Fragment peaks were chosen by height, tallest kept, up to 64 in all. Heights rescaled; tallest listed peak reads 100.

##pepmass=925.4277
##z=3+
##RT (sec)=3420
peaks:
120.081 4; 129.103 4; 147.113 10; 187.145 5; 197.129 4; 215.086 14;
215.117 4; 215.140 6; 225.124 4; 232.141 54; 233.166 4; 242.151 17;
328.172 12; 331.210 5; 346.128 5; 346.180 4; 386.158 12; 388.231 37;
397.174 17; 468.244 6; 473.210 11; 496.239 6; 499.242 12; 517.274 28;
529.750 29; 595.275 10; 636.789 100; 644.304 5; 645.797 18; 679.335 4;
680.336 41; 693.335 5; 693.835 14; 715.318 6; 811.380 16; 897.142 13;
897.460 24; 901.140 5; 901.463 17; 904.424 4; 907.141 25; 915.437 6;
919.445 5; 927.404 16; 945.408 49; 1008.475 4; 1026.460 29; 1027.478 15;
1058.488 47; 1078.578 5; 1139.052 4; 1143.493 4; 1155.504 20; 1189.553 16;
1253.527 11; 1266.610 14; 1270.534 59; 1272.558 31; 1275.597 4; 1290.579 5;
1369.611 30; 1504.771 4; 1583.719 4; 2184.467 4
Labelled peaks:
- y2, 232.141
- y3, 331.210
- y4, 388.231
- y5, 517.274
- y6, 680.336
- y7, 811.380
- y9, 1026.460
- y10, 1155.504
- y11, 1270.534
- y12, 1369.611
- y14, 1583.719
- b13, 1504.771
- y2-17, 215.117
- y9-18, 1008.475
- y11-17, 1253.527
- internal IMT-18, 328.172
- internal DTE, 346.128
- internal IMT, 346.180
Putative IDs:
#1 [Acetyl]-HAHLTDTEIMTLVDETNMYEGVGR: very likely, 90%
Mods: acetylation on the N-terminus
Calculated monoisotopic mass: 2773.2687 Da
Mass error: -2.7 ppm
Cleavages seen: 11 of 23
Protein: Prefoldin subunit 1 (PFDN1, O60925)
Protein positions: 43-66

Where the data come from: Sample origin: Homo sapiens. For digestion, trypsin was used. The fragments were produced by HCD.